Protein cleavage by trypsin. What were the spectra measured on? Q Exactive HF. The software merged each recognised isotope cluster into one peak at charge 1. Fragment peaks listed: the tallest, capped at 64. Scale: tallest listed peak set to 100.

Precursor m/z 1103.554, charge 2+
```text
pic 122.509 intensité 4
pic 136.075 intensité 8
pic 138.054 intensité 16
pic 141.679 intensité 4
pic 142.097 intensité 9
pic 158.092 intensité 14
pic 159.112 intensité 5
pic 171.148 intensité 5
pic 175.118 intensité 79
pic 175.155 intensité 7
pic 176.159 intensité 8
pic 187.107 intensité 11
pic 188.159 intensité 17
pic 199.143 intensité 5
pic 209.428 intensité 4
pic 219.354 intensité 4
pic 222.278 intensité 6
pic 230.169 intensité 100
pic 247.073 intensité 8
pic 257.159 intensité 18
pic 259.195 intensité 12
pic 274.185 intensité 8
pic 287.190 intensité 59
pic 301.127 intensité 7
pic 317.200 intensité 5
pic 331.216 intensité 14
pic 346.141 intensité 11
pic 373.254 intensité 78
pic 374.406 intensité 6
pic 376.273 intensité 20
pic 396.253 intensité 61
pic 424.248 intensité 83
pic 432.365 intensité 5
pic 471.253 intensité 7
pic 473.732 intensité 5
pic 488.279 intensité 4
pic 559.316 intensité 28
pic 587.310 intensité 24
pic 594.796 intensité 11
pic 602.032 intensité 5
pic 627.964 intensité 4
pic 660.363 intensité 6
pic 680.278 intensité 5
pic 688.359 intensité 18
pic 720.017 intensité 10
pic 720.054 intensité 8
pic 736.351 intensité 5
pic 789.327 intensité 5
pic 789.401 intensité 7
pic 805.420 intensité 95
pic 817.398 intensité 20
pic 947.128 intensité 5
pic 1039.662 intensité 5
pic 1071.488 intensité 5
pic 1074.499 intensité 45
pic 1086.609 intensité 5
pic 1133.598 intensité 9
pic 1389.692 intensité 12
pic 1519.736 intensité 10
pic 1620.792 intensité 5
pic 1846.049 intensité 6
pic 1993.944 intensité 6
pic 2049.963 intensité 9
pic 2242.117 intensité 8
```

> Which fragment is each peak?
175.118 y1, 274.185 y2, 373.254 y3, 488.279 y4, 805.420 y7, 1389.692 y13, 287.190 b1, 424.248 b2, 587.310 b3, 688.359 b4, 817.398 b5, 1074.499 b8, 158.092 y1-NH3, 257.159 y2-NH3, 471.253 y4-NH3, 259.195 a1, 396.253 a2, 559.316 a3, 660.363 a4, 789.401 a5, 159.112 int. SV-CO, 171.148 int. VV-CO, 187.107 int. SV, 199.143 int. VV, 247.073 int. MD, 301.127 int. HY, 346.141 int. VMD, 136.075 Imm-Y, 230.169 cleaved tag

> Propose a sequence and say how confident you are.
[TMT6plex]-GHYTEGAELVDSVMDVVR (99%)

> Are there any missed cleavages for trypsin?
No missed sites.

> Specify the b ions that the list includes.
b1, b2, b3, b4, b5 and b8.

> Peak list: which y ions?
y1, y2, y3, y4, y7 and y13.